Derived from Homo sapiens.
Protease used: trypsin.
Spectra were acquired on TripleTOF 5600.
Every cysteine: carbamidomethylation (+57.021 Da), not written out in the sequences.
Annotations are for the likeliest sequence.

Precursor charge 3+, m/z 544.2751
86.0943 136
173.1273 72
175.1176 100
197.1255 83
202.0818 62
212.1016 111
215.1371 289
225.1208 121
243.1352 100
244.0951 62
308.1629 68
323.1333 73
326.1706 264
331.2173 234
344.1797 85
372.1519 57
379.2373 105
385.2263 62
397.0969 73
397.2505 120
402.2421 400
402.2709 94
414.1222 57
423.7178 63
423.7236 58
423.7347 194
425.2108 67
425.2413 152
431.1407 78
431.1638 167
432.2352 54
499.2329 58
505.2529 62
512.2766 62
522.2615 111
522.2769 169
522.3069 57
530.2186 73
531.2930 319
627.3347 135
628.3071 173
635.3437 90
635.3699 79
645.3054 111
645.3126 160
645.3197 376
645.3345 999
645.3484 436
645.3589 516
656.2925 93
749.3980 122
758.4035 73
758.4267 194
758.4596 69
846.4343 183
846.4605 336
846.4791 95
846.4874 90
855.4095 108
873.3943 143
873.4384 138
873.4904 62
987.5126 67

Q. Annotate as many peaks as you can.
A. 175.12 (y1) | 402.24 (y4) | 531.29 (y5) | 645.33 (y6) | 758.43 (y7) | 873.44 (y8) | 243.14 (b2) | 344.18 (b3) | 873.39 (b8) | 385.23 (y4-NH3) | 628.31 (y6-NH3) | 225.12 (b2-H2O) | 326.17 (b3-H2O) | 425.24 (b4-H2O) | 512.28 (b5-H2O) | 215.14 (a2) | 372.15 (internal NEAG) | 86.09 (imm. L/I)

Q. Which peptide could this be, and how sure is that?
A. ELTVSNNDINEAGVR (prob. 99%)

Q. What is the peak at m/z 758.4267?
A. For m/z 758.4267, the assignment is y7: the last 7 residues (INEAGVR), charge 1+.

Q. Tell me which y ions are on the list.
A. y1, y4, y5, y6, y7 and y8.

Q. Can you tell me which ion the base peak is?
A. m/z 645.3345, ion y6, the last 6 residues (NEAGVR), charge 1+.